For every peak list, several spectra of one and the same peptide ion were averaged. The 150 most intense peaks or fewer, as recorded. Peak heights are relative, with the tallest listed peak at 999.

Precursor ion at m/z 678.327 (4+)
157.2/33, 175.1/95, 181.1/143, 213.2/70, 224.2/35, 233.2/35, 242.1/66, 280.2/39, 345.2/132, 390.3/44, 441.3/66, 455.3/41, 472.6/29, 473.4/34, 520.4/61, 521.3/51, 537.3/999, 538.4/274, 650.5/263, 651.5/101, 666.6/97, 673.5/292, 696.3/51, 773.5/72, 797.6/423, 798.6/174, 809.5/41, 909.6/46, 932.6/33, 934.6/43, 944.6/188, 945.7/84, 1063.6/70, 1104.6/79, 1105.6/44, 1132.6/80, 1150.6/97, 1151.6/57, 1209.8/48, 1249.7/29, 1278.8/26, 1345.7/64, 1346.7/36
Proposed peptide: SQELFFFHELSPGSC[+57.0215]FFLPHGAR
ID confidence: 90%
Modifications: carbamidomethylation on C15 | Formula: C127H176N32O33S | Calculated monoisotopic mass: 2709.2798 Da | Explained intensity: 73% | Residues the ladder does not order: S1-E3, L4-E9, P12-S14, P19-A22
Peak labels: 157.2 [y1-H2O], 175.1 [y1], 345.2 [b3], 441.3 [b4-NH3], 520.4 [y5-NH3], 537.3 [y5], 538.4 [y5 isotope], 650.5 [y6], 651.5 [y6 isotope], 673.5 [y12^2], 773.5 [y14^2], 797.6 [y7], 798.6 [y7 isotope], 944.6 [y8], 945.7 [y8 isotope], 1104.6 [y9], 1105.6 [y9 isotope], 1278.8 [b10], 1345.7 [y12], 1346.7 [y12 isotope]

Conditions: Organism(s): Zea mays. Spectra were acquired by HCD fragmentation. Fragment tolerance: 0.5 m/z.